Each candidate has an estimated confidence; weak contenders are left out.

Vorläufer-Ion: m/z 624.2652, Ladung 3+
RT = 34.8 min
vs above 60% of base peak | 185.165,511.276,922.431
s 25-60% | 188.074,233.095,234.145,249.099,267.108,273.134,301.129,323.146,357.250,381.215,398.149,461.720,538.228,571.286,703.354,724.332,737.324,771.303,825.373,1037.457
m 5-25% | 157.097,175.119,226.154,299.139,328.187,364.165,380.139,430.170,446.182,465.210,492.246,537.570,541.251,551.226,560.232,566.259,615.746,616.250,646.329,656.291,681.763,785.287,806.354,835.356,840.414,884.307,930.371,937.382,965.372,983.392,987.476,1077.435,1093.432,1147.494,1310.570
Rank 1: MEHYYC[Carbamidomethyl]FHGHQFSK (99%)
Modified residues: carbamidomethylation on C6
Backbone bonds with an ion: 11 of 13
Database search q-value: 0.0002
Protein match: Hemopexin (hpxa, A0A1S3PQV6)
Position in protein: 208-221
Precursor neutral mass: 1869.774 Da
Peptide ends: one end was not made by the enzyme
Stretches of unproven order: M1-E2, S13-K14
Fragment assignments: 233.095 = a2; 234.145 = y2; 323.146 = int(GHQ); 380.139 = b3-H2O; 381.215 = y3; 398.149 = b3; 430.170 = int(EHY); 492.246 = y4-NH3; 537.570 = y12^3; 646.329 = y5; 681.763 = b10^2; 703.354 = y6; 737.324 = y11^2; 840.414 = y7; 884.307 = b6; 987.476 = y8; 1147.494 = y9; 1310.570 = y10

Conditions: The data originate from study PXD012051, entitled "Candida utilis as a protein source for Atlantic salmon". The sample under study is from Salmo salar. Plasma diluted to 40 µg protein, in-solution trypsin digestion, ZipTip C18 cleanup; nanoLC on 50 cm Acclaim PepMap C18 coupled to Q Exactive, DDA top-10 HCD, label-free MS1 quantification with MaxQuant. Sample details: material: blood plasma. Proteolysis was carried out with trypsin. Which instrument? Q Exactive.